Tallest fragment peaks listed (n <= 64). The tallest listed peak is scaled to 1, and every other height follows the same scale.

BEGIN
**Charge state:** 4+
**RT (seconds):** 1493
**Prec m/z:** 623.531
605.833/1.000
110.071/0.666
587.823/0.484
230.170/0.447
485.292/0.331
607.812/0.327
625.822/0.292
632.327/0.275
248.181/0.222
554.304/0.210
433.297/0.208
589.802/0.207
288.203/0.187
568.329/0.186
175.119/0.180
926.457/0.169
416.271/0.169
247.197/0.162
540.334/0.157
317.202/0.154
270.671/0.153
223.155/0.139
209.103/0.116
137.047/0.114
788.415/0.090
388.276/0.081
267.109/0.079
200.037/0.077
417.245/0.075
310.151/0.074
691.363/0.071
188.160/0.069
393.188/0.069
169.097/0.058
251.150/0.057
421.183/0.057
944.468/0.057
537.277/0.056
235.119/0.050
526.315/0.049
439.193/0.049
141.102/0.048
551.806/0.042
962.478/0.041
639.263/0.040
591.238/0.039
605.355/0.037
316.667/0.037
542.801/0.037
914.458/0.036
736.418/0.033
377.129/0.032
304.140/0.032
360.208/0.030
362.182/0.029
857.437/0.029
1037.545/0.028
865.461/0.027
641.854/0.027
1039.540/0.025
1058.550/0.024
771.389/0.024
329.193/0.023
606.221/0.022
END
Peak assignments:
175.119: y1
288.203: y2
417.245: y3
554.304: y4
691.363: y5
788.415: y6
962.478: y8
317.202: b1
416.271: b2
537.277: y4-NH3
771.389: y6-NH3
857.437: y7-H2O
944.468: y8-H2O
485.292: b3-H3PO4
632.327: b4-H3PO4
388.276: a2
110.071: imm(H)
230.170: intact tag
Sequences that fit: {"[TMT6plex]-SVS[Phospho]M[Oxidation]PAET[Phospho]AHISSPHHELR": 0.60, "[TMT6plex]-SVS[Phospho]M[Oxidation]PAETAHISS[Phospho]PHHELR": 0.35}
Same sequence; the site is what is uncertain.

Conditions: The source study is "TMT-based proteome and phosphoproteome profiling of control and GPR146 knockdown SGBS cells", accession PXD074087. Organism of origin: Homo sapiens. The sample: strain: SGBS; material: preadipocyte cells; extract: TiO2-enriched phosphopeptides; multiplexed conditions: control and GPR146 knockdown, 3 replicates each. Digestion enzyme: trypsin. Mass spectrometer Orbitrap Fusion Lumos, fragmentation HCD.